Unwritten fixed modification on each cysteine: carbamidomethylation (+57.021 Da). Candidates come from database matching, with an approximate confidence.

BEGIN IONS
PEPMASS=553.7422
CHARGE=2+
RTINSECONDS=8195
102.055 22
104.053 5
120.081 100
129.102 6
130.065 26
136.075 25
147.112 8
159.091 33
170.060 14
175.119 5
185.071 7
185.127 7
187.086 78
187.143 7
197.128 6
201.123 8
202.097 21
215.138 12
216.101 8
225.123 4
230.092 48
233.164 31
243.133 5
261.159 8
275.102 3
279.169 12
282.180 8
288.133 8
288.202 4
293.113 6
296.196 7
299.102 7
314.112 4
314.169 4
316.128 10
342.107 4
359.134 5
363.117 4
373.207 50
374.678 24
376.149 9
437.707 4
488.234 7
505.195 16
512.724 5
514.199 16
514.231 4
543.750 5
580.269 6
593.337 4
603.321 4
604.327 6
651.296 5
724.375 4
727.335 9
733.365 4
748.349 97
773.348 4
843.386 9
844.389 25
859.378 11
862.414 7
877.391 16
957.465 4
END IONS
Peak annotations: 147.112 [y1], 373.207 [y3], 488.234 [y4], 651.296 [y5], 748.349 [y6], 374.678 [y6 2+], 877.391 [y7], 230.092 [b1], 359.134 [b2], 129.102 [y1-H2O], 859.378 [y7-H2O], 202.097 [a1], 376.149 [int PYD], 505.195 [int EPYD], 102.055 [imm. E], 136.075 [imm. Y], 159.091 [imm. W]
Top candidate: [Carbamyl]-WEPYDPEK
Certainty: 0.99
Alternative assignments: -
PTMs: carbamylation on the N-terminus
Elemental formula: C51H67N11O17
Monoisotopic mass: 1105.4716 Da
Mass error: -1.6 ppm
Intensity explained: 43%
Protein: Protein FAM50A (FAM50A, Q14320)
Position in protein: 324-331
Taxon: Homo sapiens
Observed mass: 1105.470 Da
Residues the ladder does not order: P6-E7

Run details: Sampled organism(s): Homo sapiens. The peptides result from digestion with trypsin. The method of fragmentation was HCD.